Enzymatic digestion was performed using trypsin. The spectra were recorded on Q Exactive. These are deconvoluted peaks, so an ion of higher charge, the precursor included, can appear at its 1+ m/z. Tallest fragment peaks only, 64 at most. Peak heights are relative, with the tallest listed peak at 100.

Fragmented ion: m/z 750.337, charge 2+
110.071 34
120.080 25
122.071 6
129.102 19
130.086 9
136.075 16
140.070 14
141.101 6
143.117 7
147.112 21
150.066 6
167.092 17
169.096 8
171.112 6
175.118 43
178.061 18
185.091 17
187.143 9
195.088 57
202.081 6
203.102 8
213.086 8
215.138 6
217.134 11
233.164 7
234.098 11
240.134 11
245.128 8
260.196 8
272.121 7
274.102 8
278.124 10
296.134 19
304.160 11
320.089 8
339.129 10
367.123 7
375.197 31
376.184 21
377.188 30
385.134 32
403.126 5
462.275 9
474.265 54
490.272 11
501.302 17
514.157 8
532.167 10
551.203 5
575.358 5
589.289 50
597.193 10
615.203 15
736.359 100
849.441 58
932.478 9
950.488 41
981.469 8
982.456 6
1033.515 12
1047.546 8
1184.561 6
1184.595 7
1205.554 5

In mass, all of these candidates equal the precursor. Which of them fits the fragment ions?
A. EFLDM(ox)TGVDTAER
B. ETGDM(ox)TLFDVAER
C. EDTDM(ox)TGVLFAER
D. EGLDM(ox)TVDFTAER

ETGDM(ox)TLFDVAER, choice B. b and y ions matched: 3 for A, 8 for B, 3 for C and 3 for D.

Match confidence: 0.99
Peak annotations: Imm-F (120.080); int(VA-28) (143.117); int(VA) (171.112); y1 (175.118); int(TL-28) (187.143); a2 (203.102); b2-18 (213.086); int(TL) (215.138); int(TGD) (274.102); y2 (304.160); int(GDM(ox)) (320.089); y3 (375.197); int(LFD) (376.184); b4-18 (385.134); y4 (474.265); b5-18 (532.167); y5 (589.289); y6 (736.359); y7 (849.441); y8-18 (932.478); y8 (950.488)